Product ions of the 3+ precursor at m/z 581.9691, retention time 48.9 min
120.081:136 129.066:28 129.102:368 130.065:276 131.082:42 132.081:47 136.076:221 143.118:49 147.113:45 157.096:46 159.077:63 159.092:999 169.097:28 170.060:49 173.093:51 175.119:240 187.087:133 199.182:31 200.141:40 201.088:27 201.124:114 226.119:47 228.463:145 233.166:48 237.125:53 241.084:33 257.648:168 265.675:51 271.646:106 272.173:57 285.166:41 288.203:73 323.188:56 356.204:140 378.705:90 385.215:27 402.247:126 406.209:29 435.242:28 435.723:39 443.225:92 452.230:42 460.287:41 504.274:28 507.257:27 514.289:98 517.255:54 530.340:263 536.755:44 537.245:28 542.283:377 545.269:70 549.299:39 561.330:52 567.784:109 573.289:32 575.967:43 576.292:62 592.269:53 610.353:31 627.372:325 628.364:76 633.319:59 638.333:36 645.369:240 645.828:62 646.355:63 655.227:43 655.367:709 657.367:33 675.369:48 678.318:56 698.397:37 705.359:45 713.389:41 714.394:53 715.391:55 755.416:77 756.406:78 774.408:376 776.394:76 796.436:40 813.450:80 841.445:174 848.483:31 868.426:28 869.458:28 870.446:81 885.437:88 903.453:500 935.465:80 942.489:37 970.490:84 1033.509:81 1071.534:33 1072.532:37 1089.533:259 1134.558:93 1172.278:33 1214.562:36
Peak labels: {"159.092": "imm(W)", "655.367": "b(5)", "903.453": "y(7)", "542.283": "b(4)", "774.408": "y(6)", "627.372": "a(5)", "530.340": "y(4)", "1089.533": "y(8)", "645.369": "y(5)", "175.119": "y(1)", "841.445": "b(6)", "356.204": "b(3)", "402.247": "y(3)", "271.646": "b(4) 2+", "514.289": "a(4)", "443.225": "y(7)-H2O 2+", "378.705": "y(6)-H2O 2+", "885.437": "y(7)-H2O", "970.490": "b(7)", "813.450": "a(6)", "756.406": "y(6)-H2O", "776.394": "b(12)-H2O 2+", "288.203": "y(2)", "545.269": "y(8) 2+", "576.292": "precursor-NH3 3+", "323.188": "y(5) 2+", "265.675": "y(4) 2+", "536.755": "y(8)-NH3 2+", "575.967": "precursor-H2O 3+", "452.230": "y(7) 2+", "285.166": "b(2)", "942.489": "a(7)", "1214.562": "b(9)", "385.215": "y(3)-NH3"}
Proposed peptide: RQAWLWEEDKNLR (confident)
Formula: C78H118N24O22
Calculated monoisotopic mass: 1742.8853 Da
Share of listed intensity explained: 59%
From protein: Telomeric repeat-binding factor 1 (TERF1, P54274)
Residues: 380-392
Measured neutral mass: 1742.885 Da
Stretches of unproven order: R1-Q2

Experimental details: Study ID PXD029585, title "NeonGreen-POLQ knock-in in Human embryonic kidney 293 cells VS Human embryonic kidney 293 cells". Taxonomy: Homo sapiens. Pull-down of endogenously NeonGreen-tagged DNA polymerase theta (Polθ) from nuclear extracts of HEK-293T knock-in cells to identify its binding partners, compared with the same beads incubated in extracts of untagged parental HEK cells. The study addresses how Polθ repairs DNA double-strand breaks in mitosis and interacts with homologous recombination proteins; three independent experiments were analysed. Proteolysis: trypsin. The instrument in this experiment was Orbitrap Exploris 480; ions were fragmented by HCD.